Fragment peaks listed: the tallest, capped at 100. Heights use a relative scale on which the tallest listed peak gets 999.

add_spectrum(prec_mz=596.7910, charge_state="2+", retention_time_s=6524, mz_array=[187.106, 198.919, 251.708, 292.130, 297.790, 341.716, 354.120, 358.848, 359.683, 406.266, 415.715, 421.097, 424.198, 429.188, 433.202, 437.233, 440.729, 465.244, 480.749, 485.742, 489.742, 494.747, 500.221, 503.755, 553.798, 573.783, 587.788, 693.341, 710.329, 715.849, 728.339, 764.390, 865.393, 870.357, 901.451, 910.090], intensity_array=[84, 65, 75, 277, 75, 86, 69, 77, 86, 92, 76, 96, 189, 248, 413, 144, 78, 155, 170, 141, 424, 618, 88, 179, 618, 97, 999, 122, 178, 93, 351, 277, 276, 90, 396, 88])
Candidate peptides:
* DVIHEVAHSW	high, 99%
Modified residues: none
Chemical formula: C54H77N15O16
Theoretical neutral mass: 1191.5673 Da
Matched intensity: 67%
Neutral mass: 1191.567 Da
Residues whose order the peaks leave open: D1-V2, E5-V6
Explained peaks: 292.130 -> y2 | 429.188 -> y3 | 500.221 -> y4 | 728.339 -> y6 | 865.393 -> y7 | 433.202 -> y7++ | 489.742 -> y8++ | 465.244 -> b4 | 764.390 -> b7 | 901.451 -> b8 | 494.747 -> b9++ | 710.329 -> y6-H2O | 424.198 -> y7-H2O++ | 485.742 -> b9-H2O++ | 187.106 -> a2 | 587.788 -> precursor-H2O++

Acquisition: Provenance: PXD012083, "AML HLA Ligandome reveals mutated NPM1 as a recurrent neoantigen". Taxon: Homo sapiens. The workflow contained no protease digestion step. The peptide ions were fragmented by CID.